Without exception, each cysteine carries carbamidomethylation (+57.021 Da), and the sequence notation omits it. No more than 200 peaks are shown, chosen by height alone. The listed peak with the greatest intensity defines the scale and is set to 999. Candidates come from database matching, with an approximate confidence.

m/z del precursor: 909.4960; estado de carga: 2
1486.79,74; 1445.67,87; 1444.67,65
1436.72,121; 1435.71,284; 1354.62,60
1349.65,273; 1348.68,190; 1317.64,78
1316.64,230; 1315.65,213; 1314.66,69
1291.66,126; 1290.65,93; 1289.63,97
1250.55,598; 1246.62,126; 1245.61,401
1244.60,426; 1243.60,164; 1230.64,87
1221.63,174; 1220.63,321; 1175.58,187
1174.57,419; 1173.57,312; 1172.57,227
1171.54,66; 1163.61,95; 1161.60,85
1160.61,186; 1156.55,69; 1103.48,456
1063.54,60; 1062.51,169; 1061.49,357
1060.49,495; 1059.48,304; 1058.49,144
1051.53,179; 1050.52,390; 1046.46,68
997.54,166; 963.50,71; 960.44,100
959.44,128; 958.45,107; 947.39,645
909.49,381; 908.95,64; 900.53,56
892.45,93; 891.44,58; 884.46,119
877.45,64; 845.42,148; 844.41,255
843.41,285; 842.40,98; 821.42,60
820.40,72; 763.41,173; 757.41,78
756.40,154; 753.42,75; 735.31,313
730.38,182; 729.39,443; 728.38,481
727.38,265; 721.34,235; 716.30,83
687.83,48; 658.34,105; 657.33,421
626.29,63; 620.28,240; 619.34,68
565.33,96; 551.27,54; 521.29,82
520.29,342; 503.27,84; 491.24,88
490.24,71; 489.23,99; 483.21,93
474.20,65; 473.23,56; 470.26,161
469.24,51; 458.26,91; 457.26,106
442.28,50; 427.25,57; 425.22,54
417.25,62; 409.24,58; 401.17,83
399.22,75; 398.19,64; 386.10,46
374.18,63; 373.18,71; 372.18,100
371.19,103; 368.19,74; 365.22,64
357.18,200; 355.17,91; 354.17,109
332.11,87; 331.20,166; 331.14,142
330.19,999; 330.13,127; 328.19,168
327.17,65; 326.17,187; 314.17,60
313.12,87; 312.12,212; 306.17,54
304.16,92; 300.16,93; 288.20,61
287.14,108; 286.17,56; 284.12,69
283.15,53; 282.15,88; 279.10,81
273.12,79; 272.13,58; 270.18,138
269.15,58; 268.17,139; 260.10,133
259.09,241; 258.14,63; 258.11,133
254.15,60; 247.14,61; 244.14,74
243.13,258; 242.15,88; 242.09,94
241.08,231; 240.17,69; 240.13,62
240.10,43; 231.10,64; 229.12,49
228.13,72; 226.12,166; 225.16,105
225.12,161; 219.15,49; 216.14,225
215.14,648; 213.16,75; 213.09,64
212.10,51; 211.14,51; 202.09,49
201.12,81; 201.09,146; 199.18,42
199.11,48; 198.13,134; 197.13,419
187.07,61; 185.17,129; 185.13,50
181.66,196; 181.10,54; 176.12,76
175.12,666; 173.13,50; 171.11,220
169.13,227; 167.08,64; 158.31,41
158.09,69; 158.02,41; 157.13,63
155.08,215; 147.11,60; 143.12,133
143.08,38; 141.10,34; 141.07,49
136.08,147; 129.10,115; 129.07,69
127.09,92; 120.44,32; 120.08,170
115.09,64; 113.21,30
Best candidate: VAVLSGAGISAESGVPTFR, confident
PTMs: none | Molecular formula: C80H132N22O26 | Monoisotopic mass: 1816.9683 Da | Error: +5.0 ppm | Matched intensity: 15% | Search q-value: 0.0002 | Source protein: NAD-dependent protein deacylase (cobB, P9WGG3) | Location: 3-21 | Order not shown by the fragments: V1-A2, S13-V15, P16-F18
Peak labels: 175.12 y1, 1050.52 y10, 909.49 parent++, 520.29 y4, 1220.63 y12, 1435.71 y15, 171.11 b2, 1348.68 y14, 1051.53 y10 13C, 1221.63 y12 13C, 763.41 y7, 120.08 immonium F, 270.18 b3, 143.12 a2, 1291.66 y13, 1436.72 y15 13C, 1163.61 y11, 892.45 y8, 521.29 y4 13C, 176.12 y1 13C, 963.50 y9, 158.09 y1-NH3
Further peaks fit a co-eluting peptide: VLDAAVFGVPDDEMGQR [z=2] - 213.16 b2, 328.19 b3, 399.22 b4, 470.26 b5, 491.24 y4, 620.28 y5, 735.31 y6, 947.39 y8, 1046.46 y9, 1103.48 y10, 1250.55 y11

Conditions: The sample comes from Mycobacterium tuberculosis H37Rv. Cleaved with trypsin. Spectra from Orbitrap Eclipse.